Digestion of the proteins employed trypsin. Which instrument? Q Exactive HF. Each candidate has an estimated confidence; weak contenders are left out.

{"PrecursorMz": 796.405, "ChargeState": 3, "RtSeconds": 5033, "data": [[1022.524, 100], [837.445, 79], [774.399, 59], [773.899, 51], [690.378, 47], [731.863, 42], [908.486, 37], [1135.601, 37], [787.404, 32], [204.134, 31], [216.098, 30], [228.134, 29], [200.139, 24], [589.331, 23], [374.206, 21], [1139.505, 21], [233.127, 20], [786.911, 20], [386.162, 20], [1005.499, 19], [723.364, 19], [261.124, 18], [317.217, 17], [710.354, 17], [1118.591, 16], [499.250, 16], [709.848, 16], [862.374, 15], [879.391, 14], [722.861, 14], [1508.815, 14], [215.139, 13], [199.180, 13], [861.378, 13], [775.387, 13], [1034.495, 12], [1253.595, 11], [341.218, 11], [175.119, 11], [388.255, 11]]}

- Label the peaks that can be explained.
  - y2, 204.134
- y3, 317.217
- y4, 388.255
- y6, 589.331
- y7, 690.378
- y8, 837.445
- y9, 908.486
- y10, 1022.524
- y11, 1135.601
- y14, 1508.815
- b2, 216.098
- b8, 879.391
- b10, 1139.505
- y10-NH3, 1005.499
- y11-NH3, 1118.591
- b4-H2O, 386.162
- b5-H2O, 499.250
- b8-H2O, 861.378
- int IN-CO, 200.139
- int TI, 215.139
- int IN, 228.134
- int PY-CO, 233.127
- int PY, 261.124
- int LIN, 341.218
- int PYL, 374.206

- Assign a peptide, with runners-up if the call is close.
  TNSTITC(+57.02)TPYLINAFTNSALGK
Certainty: 0.99

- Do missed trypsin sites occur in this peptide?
  No site was missed.

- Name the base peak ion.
  The peak at m/z 1022.524 comes from y10, that is, the last 10 residues (NAFTNSALGK), charge 1+.

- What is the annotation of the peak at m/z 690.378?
  The ion at m/z 690.378 is y7, corresponding to the last 7 residues (TNSALGK), charge 1+.

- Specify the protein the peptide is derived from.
  Major facilitator superfamily (MFS) profile domain-containing protein (A0A7M7TCX0), residues 292 to 313.